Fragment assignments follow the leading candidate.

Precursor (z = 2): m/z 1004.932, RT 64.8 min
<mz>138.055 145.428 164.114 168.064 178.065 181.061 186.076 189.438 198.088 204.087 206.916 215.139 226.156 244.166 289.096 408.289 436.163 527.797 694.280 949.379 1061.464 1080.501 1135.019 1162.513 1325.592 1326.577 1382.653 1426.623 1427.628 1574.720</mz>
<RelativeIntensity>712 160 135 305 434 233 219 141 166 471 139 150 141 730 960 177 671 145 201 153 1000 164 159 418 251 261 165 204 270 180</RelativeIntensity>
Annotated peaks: 694.28 = y6, 1061.46 = y10, 1162.51 = y11, 1426.62 = y13, 289.10 = b2, 436.16 = b3, 1427.63 = y13 iso1
Candidate: C(+57.02)QFFTYTPAQASC(+57.02)NEGK
ID confidence: 90%
Not ruled out: none found
Chemical formula: C86H125N23O29S2; Calculated mass: 2007.8455 Da; Bonds covered: 6 of 16; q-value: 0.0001; Protein: Coagulation factor XI (F11, P03951); Position in protein: 327-343; Protein's organism: Homo sapiens

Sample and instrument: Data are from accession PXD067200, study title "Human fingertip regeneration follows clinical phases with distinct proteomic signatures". Sample source (organism): Homo sapiens. Conditions of this sample: material: wound fluid; clinical group: fingertip amputation wound; treatment: silicone finger cap. Proteolysis was carried out with trypsin. Acquisition instrument: Q Exactive HF.